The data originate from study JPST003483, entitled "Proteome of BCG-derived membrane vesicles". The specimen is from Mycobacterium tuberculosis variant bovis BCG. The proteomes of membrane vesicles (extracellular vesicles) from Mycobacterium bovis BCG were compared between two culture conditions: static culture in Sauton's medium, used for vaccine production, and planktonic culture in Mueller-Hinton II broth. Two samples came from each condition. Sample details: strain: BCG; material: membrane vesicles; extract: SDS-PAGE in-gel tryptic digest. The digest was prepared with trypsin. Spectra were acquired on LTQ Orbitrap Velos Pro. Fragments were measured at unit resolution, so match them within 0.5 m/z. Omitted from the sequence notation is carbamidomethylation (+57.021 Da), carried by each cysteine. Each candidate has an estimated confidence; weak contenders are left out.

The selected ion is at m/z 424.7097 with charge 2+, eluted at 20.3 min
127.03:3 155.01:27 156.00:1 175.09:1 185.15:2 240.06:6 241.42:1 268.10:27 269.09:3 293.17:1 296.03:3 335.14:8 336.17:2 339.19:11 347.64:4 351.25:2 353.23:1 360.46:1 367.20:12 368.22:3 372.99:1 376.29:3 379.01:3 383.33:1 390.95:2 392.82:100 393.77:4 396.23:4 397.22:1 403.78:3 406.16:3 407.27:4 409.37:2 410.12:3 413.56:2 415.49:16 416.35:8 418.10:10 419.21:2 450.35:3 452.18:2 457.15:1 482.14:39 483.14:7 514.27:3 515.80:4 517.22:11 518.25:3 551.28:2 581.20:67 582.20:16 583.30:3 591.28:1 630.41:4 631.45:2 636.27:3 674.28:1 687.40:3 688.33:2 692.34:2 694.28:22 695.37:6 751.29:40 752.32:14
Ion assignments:
* 127.03 = a2
* 155.01 = b2
* 240.06 = a3
* 268.10 = b3
* 335.14 = y2
* 339.19 = a4
* 347.64 = y5 2+
* 367.20 = b4
* 368.22 = b4 iso1
* 376.29 = y6 2+
* 415.49 = parent-H2O 2+
* 482.14 = y3
* 483.14 = y3 iso1
* 514.27 = b5
* 581.20 = y4
* 582.20 = y4 iso1
* 694.28 = y5
* 695.37 = y5 iso1
* 751.29 = y6
* 752.32 = y6 iso1
Candidates:
1. PGIVM[Oxidation]CR, 99%
Modifications: oxidation on M5 | Calculated monoisotopic mass: 847.4044 Da | Share of listed intensity explained: 60% | Backbone bonds with an ion: 5 of 6 | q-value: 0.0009 | Organism: Mycobacterium tuberculosis | Measured neutral mass: 847.405 Da